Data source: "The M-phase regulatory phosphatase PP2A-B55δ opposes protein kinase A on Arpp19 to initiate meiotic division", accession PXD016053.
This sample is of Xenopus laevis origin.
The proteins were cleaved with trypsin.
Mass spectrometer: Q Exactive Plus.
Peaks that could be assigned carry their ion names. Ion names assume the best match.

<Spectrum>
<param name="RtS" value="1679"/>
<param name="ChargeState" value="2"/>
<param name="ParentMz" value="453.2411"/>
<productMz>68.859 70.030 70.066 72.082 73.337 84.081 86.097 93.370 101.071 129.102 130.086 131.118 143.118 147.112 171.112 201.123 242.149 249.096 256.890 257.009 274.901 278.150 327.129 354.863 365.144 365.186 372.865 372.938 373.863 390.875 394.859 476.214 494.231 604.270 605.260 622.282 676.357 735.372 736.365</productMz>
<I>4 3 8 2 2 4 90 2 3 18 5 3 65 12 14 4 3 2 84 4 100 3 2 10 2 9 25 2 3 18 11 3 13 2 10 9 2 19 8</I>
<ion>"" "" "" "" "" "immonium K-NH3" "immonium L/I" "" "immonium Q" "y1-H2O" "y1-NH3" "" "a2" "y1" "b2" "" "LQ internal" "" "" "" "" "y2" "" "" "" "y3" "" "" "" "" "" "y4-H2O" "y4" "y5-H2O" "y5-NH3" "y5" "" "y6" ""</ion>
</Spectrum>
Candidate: GLLQESMK
Confidence: 0.99
Modifications: none; Chemical formula: C38H68N10O13S; Monoisotopic mass: 904.4688 Da; Bond coverage: 6 of 7; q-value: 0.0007; Precursor neutral mass: 904.468 Da; Residues whose order the peaks leave open: G1-L2